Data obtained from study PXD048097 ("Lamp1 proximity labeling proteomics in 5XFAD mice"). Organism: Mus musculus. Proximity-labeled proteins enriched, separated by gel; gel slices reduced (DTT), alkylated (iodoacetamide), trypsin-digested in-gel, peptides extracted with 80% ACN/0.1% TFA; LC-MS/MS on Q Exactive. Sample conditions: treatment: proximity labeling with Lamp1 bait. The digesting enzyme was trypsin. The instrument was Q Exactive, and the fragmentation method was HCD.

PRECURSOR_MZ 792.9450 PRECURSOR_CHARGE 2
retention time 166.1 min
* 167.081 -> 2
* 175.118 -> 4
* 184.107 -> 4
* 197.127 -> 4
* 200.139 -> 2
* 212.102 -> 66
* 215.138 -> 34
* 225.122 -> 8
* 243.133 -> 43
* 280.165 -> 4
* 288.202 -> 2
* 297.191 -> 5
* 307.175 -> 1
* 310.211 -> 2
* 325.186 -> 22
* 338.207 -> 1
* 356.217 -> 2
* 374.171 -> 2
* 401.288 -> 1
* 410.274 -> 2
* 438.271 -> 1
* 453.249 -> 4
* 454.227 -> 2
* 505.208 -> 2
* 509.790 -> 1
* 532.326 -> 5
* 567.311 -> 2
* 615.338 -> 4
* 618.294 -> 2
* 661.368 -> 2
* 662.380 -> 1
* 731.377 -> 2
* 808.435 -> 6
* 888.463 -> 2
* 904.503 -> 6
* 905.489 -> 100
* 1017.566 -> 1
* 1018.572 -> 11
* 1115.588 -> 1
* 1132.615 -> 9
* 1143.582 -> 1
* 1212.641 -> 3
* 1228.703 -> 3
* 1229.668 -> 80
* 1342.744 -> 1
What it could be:
1. ELIPNIPFQ(deam)MLLR: secure, 99%
Mods: deamidation on Q9
Calculated mass: 1583.8745 Da
Observed mass: 1583.875 Da
Order not fixed by the main ion series: E1-L2
Labelled peaks: 905.489 -> y7; 1229.668 -> y10; 212.102 -> internal PN; 243.133 -> b2; 215.138 -> a2; 325.186 -> internal IPN; 1018.572 -> y8; 1132.615 -> y9; 225.122 -> b2-H2O; 808.435 -> y6; 532.326 -> y4; 175.118 -> y1; 453.249 -> y7++; 615.338 -> y10++; 184.107 -> internal PN-CO; 1212.641 -> y10-NH3; 888.463 -> y7-NH3; 661.368 -> y5; 374.171 -> internal PFQ(deam); 618.294 -> internal PFQ(deam)ML; 567.311 -> b5; 356.217 -> b3; 288.202 -> y2; 731.377 -> internal PFQ(deam)MLL; 505.208 -> internal PFQ(deam)M; 1342.744 -> y11; 662.380 -> b6-H2O; 338.207 -> b3-H2O; 1115.588 -> y9-NH3; 401.288 -> y3; 509.790 -> y8++; 438.271 -> internal LIPN